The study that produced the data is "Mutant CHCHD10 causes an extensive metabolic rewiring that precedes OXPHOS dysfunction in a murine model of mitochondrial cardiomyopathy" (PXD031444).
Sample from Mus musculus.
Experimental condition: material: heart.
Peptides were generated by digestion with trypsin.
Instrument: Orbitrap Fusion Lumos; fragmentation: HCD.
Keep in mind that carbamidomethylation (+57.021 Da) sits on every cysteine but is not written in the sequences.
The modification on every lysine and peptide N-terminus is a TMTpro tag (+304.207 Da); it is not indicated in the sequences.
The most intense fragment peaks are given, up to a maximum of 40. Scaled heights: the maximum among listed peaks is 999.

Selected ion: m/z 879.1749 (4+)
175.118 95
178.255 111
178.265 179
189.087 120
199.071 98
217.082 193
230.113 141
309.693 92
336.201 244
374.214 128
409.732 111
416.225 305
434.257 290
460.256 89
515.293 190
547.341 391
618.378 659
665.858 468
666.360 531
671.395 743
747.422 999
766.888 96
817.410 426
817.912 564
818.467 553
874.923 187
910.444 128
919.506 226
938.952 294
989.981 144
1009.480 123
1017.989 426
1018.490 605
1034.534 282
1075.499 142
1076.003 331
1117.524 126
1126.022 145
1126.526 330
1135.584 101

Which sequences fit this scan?
ELAEATDTQTDGTGADTSDASSVSLDVRPGSR
Probability correct: 99%
Other possibilities: none

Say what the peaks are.
175.118 (y1), 189.087 (int TS), 199.071 (int TD-H2O), 217.082 (int TD), 230.113 (int TQ), 336.201 (y6 2+), 416.225 (y4), 434.257 (b1), 547.341 (b2), 618.378 (b3), 665.858 (y13 2+), 666.360 (y13 2+ 13C), 671.395 (y6), 747.422 (b4), 766.888 (y15 2+), 817.410 (y16 2+), 817.912 (y16 2+ 13C), 874.923 (y17 2+), 910.444 (y18 2+), 919.506 (b6), 938.952 (y19 2+), 1009.480 (y21-NH3 2+), 1017.989 (y21 2+), 1018.490 (y21 2+ 13C), 1034.534 (b7), 1075.499 (y22 2+), 1076.003 (y22 2+ 13C), 1126.022 (y23 2+), 1126.526 (y23 2+ 13C), 1135.584 (b8)